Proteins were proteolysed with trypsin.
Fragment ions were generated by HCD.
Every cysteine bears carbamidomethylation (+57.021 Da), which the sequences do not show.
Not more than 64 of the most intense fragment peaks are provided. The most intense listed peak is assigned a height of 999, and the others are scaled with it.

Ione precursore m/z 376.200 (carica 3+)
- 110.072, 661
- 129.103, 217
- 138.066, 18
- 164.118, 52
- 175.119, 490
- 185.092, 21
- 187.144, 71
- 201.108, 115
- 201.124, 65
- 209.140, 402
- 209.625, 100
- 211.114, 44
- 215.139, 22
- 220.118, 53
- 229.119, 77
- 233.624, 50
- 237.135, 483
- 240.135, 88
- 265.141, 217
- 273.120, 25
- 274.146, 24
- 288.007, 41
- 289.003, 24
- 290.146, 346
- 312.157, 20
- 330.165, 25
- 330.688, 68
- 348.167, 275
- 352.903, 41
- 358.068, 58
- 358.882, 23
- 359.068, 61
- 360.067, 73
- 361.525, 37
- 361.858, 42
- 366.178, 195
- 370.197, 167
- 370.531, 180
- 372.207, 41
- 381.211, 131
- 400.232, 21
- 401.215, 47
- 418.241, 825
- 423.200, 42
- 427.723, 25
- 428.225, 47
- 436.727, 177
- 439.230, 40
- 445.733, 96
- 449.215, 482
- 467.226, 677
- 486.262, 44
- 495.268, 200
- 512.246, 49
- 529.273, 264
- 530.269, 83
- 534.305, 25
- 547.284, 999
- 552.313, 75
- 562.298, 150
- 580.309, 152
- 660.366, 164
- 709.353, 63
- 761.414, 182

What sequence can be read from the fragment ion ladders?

The 3+ precursor at m/z 376.200 corresponds to a neutral mass of 1125.578 Da.

From a start of water plus a proton (19.018), the y ions read from the C-terminal end:
y1 175.119: +156.101 = R
y2 290.146: +115.027 = D
y3 418.241: +128.095 = K
y4 547.284: +129.043 = E
y5 660.366: +113.082 = L/I
y6 761.414: +101.048 = T
How far from the last y ion to MH+? 365.17 = a gap (residues unknown)

The b series goes from the N-terminus, and its starting value is a proton (1.007):
b2 237.135: +236.128 = possibly H + V (order not shown)
b3 366.178: +129.043 = E
b4 467.226: +101.048 = T
b5 580.309: +113.083 = L/I
b6 709.353: +129.044 = E
Delta (MH+ - H2O - last b): 399.22 = a gap (residues unknown)

Result: (236.128 Da)ETLEKDR, incomplete where a mass is shown. L is written for L/I.

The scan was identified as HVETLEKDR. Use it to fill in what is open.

236.128 = HV (calculated 236.127)
Calculated mass 1125.578 Da; observed 1125.578 Da.

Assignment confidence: secure, 99%
Annotation:
imm. H 110.072
y1 175.119
internal-TL-28 187.144
y3-17^2 201.108
internal-VE-28 201.124
a2 209.140
y3^2 209.625
internal-TL 215.139
internal-VE 229.119
b2 237.135
y4-18^2 265.141
y2-17 273.120
y4^2 274.146
y2 290.146
internal-VET-18 312.157
internal-VET 330.165
y5^2 330.688
b3-18 348.167
b3 366.178
p-18^3 370.197
p-18^3 13C 370.531
y6-18^2 372.207
y6^2 381.211
y3-18 400.232
y3-17 401.215
y3 418.241
y7-18^2 436.727
a4 439.230
y7^2 445.733
b4-18 449.215
b4 467.226
y8-18^2 486.262
y8^2 495.268
y4-18 529.273
y4 547.284
a5 552.313
b5-18 562.298
b5 580.309
y5 660.366
b6 709.353
y6 761.414